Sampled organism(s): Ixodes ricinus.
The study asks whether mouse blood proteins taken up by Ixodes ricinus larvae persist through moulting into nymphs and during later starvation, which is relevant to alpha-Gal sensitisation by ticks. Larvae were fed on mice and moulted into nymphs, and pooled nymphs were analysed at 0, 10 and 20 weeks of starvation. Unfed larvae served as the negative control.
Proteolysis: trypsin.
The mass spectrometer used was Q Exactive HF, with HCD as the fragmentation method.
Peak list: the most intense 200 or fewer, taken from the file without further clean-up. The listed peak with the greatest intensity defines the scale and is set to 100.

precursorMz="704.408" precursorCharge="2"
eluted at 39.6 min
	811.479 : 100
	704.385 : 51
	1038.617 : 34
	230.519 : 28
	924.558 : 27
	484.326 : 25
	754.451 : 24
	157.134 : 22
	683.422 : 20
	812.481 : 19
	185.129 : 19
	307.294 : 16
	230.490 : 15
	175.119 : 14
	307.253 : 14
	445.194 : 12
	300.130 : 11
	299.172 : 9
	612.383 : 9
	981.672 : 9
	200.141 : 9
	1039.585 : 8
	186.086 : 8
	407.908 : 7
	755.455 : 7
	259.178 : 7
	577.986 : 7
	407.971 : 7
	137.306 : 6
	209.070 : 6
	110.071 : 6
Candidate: ALGQNLGAAQPIVR
Estimated probability: 99%
Mods: none; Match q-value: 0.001; Precursor neutral mass: 1406.801 Da; Order not shown by the fragments: A1-L2, G3-Q4, P11-V13
Interpreted peaks: y8 (811.479) | y10 (1038.617) | y9 (924.558) | y4 (484.326) | y7 (754.451) | a2 (157.134) | y6 (683.422) | y8 isotope (812.481) | b2 (185.129) | y1 (175.119) | internal-GQN (300.130) | internal-LGQ (299.172) | y5 (612.383) | internal-GQ (186.086) | y7 isotope (755.455)